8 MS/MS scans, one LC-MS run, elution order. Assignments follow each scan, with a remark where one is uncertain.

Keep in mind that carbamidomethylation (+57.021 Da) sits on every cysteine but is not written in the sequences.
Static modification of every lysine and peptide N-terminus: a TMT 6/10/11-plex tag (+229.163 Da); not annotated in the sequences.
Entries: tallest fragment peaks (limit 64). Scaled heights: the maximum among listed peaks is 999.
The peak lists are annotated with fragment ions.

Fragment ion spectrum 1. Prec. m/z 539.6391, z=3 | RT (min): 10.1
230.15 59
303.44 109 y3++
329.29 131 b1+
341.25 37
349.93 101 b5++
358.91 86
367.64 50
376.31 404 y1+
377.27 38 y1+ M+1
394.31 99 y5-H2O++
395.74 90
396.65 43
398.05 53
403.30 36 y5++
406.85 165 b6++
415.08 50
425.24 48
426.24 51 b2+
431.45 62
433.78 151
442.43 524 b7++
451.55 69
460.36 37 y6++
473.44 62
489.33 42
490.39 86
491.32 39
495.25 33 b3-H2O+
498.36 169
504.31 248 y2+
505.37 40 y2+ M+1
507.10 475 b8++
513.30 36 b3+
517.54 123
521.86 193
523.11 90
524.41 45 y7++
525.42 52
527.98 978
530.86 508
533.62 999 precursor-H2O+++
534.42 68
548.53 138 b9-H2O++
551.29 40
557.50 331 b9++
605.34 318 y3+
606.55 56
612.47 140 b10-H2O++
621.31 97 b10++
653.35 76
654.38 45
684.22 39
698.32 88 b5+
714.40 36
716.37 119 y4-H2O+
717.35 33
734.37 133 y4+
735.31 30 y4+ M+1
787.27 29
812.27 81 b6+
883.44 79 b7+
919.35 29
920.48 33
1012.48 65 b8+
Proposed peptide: VPSGQNAETQK (99%)
Mods: only the fixed ones
Monoisotopic mass: 1615.8935 Da
Explained intensity: 59%
Organism: Mus musculus
Stretches of unproven order: none

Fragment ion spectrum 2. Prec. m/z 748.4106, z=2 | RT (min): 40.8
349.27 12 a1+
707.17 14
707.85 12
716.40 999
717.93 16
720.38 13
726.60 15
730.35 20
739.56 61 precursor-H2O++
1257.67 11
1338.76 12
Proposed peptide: FANTM[Oxidation]GLVIER (60%)

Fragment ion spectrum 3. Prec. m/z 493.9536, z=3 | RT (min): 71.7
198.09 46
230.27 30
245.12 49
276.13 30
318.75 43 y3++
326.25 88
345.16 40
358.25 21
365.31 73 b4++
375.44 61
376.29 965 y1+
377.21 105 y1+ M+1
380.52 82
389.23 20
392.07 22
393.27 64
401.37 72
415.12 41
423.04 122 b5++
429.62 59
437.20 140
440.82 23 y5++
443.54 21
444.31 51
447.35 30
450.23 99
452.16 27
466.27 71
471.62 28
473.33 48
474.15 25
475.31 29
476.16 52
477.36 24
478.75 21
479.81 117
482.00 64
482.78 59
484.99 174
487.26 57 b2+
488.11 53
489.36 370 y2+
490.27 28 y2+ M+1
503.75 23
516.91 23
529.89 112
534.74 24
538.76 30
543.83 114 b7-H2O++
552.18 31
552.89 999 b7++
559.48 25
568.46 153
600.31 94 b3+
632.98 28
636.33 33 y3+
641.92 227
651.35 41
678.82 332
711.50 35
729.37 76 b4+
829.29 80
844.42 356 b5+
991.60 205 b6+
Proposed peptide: QELEDFLK (99%)
Mods: only the fixed ones
Monoisotopic mass: 1478.8386 Da
Explained intensity: 55%
Organism: Mus musculus
Stretches of unproven order: Q1-E2

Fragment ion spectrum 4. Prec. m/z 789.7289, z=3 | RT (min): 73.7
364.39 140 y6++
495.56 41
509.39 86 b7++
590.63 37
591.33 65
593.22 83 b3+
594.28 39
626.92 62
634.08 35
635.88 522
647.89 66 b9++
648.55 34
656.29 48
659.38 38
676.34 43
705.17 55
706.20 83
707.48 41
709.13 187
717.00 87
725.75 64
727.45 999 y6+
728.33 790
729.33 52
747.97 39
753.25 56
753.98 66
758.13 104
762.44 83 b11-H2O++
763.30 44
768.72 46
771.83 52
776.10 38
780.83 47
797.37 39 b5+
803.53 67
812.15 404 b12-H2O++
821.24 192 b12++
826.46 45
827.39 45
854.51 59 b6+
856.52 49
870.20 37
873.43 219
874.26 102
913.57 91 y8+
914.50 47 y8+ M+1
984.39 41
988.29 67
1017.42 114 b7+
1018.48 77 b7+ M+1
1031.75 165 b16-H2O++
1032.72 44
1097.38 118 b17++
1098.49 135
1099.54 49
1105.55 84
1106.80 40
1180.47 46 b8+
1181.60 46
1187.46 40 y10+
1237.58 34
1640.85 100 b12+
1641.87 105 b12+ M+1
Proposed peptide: SYIGM[Oxidation]GYYNCSVPQTILR (90%)
Mods: oxidation on M5
Monoisotopic mass: 2366.1602 Da
Explained intensity: 44%
Organism: Mus musculus
Stretches of unproven order: S1-I3, G4-M5, S11-V12, P13-L17

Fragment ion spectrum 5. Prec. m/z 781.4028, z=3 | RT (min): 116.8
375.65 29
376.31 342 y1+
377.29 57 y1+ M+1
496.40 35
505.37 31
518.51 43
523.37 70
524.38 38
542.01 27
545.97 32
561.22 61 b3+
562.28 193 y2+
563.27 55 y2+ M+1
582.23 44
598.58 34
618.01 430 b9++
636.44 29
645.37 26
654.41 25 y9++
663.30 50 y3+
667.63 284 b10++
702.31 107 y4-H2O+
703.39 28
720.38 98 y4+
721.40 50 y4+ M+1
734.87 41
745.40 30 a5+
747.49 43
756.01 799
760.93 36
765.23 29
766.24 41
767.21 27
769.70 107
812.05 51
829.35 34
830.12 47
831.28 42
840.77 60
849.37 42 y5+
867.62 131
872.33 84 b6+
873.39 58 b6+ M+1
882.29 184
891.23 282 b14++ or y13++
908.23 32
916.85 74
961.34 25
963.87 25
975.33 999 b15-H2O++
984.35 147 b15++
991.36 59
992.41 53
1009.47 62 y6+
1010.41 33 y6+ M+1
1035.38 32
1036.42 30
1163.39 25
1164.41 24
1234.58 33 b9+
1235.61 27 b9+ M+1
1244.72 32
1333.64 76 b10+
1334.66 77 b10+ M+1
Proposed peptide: SLMPDVYQAVCEGTWK (99%)
Mods: only the fixed ones
Monoisotopic mass: 2341.1852 Da
Explained intensity: 59%
Organism: Mus musculus
Stretches of unproven order: S1-M3, P4-V6, Q8-A9

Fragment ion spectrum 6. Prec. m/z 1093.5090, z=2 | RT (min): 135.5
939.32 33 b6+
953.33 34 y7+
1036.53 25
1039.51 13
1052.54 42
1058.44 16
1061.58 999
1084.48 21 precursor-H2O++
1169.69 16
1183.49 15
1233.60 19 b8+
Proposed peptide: SFTCTLFM[Oxidation]PFEEFER (60%)

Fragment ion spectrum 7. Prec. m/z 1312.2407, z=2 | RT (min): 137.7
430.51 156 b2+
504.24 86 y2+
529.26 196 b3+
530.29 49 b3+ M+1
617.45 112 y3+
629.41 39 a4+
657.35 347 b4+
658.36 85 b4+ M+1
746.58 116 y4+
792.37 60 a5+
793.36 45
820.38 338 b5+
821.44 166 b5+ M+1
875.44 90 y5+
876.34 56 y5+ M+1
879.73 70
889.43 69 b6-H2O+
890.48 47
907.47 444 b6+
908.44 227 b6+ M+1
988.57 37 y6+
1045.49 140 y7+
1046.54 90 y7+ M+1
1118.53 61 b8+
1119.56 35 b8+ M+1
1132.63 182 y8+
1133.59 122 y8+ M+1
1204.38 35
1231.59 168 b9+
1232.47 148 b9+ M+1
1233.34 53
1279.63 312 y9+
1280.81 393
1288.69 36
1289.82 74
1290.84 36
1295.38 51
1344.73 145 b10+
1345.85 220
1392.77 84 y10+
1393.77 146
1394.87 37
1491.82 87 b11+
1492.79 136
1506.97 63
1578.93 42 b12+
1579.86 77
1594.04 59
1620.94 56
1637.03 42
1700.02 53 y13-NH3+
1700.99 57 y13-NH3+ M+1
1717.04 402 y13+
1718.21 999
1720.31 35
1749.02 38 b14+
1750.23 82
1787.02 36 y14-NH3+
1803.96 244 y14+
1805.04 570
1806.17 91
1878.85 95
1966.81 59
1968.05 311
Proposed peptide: TVVQYSPNLIFSGIEEIQK (99%)
Mods: only the fixed ones
Monoisotopic mass: 2622.4674 Da
Explained intensity: 57%
Organism: Mus musculus
Stretches of unproven order: T1-V2, P7-N8, Q18-K19

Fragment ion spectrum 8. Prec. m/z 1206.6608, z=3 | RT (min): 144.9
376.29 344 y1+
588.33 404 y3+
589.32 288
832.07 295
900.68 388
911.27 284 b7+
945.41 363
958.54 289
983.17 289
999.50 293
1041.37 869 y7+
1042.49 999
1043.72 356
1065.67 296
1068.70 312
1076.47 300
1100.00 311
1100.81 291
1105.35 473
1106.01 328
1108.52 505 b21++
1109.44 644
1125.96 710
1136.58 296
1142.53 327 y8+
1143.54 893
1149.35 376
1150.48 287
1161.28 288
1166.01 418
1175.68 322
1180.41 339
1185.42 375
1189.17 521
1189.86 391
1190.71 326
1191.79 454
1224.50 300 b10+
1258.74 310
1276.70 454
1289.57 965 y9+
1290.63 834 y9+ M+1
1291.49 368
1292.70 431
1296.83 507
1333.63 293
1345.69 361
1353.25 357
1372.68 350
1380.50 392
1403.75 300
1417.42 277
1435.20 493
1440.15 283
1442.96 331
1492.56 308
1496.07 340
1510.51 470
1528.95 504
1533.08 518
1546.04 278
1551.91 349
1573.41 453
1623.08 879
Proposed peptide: DGSVPLLAEIFAGGCAGGSQVIFTNPLEIVK (90%)
Mods: only the fixed ones
Monoisotopic mass: 3616.9581 Da
Explained intensity: 18%
Organism: Mus musculus
Stretches of unproven order: D1-L7, A8-I10, F11-V21, N25-E28, I29-V30

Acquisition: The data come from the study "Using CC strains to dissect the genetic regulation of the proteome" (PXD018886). The sample analysed here came from Mus musculus. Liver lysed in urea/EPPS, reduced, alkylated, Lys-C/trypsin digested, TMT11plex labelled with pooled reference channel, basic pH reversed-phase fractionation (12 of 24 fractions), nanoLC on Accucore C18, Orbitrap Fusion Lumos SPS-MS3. Conditions of this sample: material: liver; strain: Collaborative Cross inbred strains (mixed); mixed: 10 Collaborative Cross mice of both sexes plus pooled reference channel. The proteins were cleaved with trypsin. Which instrument and fragmentation? Orbitrap Fusion Lumos and CID. Fragment m/z values are accurate only to about 0.5.